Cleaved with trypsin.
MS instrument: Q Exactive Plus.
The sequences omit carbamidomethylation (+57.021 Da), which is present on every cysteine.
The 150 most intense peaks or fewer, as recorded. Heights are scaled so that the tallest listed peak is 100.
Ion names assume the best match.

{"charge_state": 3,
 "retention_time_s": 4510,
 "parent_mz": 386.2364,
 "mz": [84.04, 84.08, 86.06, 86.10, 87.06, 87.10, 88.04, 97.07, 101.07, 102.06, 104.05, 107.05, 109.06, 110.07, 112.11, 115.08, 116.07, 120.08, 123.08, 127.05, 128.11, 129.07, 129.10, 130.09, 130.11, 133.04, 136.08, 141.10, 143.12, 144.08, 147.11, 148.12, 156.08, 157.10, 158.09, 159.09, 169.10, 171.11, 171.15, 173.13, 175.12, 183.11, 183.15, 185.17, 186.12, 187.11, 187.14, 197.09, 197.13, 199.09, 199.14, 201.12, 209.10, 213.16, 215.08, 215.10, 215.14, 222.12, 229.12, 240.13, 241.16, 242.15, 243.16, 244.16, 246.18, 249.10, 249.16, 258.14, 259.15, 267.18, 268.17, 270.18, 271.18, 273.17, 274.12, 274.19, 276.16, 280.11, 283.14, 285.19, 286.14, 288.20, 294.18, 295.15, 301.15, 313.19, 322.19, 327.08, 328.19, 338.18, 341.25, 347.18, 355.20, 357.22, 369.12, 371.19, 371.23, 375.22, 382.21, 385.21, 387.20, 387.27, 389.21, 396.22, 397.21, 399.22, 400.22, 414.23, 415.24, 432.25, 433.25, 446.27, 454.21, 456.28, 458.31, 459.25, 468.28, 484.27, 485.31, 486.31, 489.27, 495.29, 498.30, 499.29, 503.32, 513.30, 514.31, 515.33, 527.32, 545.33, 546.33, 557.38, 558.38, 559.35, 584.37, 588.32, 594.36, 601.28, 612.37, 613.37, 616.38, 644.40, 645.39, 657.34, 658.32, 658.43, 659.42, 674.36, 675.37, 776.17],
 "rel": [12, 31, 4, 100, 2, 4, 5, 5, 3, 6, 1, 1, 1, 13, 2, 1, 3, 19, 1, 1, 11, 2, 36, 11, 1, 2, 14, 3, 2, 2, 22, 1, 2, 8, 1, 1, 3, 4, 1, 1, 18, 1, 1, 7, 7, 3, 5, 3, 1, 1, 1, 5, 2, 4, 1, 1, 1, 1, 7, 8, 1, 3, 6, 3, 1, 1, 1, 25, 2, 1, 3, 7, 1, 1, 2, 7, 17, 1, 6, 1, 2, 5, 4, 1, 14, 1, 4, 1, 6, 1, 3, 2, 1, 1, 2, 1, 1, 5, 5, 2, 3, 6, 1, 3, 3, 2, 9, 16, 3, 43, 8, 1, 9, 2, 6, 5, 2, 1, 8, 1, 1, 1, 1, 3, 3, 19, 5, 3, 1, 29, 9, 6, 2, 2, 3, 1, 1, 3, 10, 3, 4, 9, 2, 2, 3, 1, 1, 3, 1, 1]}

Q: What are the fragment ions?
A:
147.11 y1
276.16 y2
375.22 y3
432.25 y4
545.33 y5
273.17 y5++
644.40 y6
186.12 b2
301.15 b3
414.23 b4
513.30 b5
612.37 b6
129.10 y1-H2O
130.09 y1-NH3
258.14 y2-H2O
357.22 y3-H2O
527.32 y5-H2O
169.10 b2-NH3
283.14 b3-H2O
396.22 b4-H2O
397.21 b4-NH3
495.29 b5-H2O
594.36 b6-H2O
485.31 a5
584.37 a6
143.12 internal-LG-CO
157.10 internal-GV
171.11 internal-LG
171.15 internal-VV-CO
185.17 internal-IV-CO
199.14 internal-VV
201.12 internal-DI-CO
213.16 internal-IV
229.12 internal-DI
270.18 internal-VLG
286.14 internal-GVE
328.19 internal-DIV
399.22 internal-LGVE
456.28 internal-KDIV
84.04 immonium E-H2O
84.08 immonium K-NH3
86.10 immonium L/I
88.04 immonium D
102.06 immonium E
87.10 immonium L/I isotope
130.11 y1-H2O isotope
148.12 y1 isotope
259.15 y2-H2O isotope
415.24 b4 isotope
433.25 y4 isotope
514.31 b5 isotope
546.33 y5 isotope
613.37 b6 isotope
645.39 y6 isotope

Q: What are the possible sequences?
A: GKDIVVLGVEK
Confidence: 0.99
Close rivals: none